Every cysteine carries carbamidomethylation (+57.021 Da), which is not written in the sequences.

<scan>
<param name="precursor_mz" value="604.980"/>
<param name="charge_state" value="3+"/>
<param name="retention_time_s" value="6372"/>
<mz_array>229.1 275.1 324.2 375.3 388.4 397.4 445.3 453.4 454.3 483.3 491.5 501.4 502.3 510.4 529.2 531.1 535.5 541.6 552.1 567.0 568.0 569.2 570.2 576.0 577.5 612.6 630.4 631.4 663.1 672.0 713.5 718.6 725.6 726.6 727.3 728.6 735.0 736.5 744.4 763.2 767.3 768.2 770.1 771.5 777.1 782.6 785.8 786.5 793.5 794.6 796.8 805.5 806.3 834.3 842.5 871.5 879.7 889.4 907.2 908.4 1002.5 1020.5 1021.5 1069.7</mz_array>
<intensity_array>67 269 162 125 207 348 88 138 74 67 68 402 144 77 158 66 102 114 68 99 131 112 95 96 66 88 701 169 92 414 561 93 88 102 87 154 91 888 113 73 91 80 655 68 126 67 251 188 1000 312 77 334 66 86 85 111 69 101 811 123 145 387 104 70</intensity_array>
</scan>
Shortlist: {"EIVEN(deam)GTYLYEILAGK": "fairly confident, 95%"}
PTMs: deamidation on N5
Matched intensity: 64%
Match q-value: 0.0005
Taxon: Mesomycoplasma hyopneumoniae
Order not fixed by the main ion series: N5-T7, Y8-L9, G15-K16
Marked peaks: 793.5 is y7 | 736.5 is y13++ | 630.4 is y6 | 770.1 is b13++ | 713.5 is b12++ | 672.0 is y12++ | 501.4 is y5 | 1020.5 is b9 | 397.4 is y7++ | 805.5 is b14++ | 794.6 is y7 isotope | 275.1 is y3 | 785.8 is y14++ | 388.4 is y4 | 631.4 is y6 isotope | 324.2 is b3-H2O | 1002.5 is b9-H2O | 502.3 is y5 isotope | 777.1 is y14-H2O++ | 744.4 is b7 | 1021.5 is b9 isotope | 535.5 is y9++ | 842.5 is y15++ | 1069.7 is y9 | 483.3 is y5-H2O

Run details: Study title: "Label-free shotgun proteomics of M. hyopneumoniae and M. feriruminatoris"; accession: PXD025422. Species listed for the study: Mesomycoplasma hyopneumoniae 232 and Mycoplasma feriruminatoris. Experimental condition: strain: 232; material: cells; medium: Hayflick medium without glucose with 0.5% sodium pyruvate; time: 48 h growth. Peptides were produced with trypsin as the protease. Instrument: LTQ Orbitrap Velos, CID. Fragment tolerance: 0.5 m/z.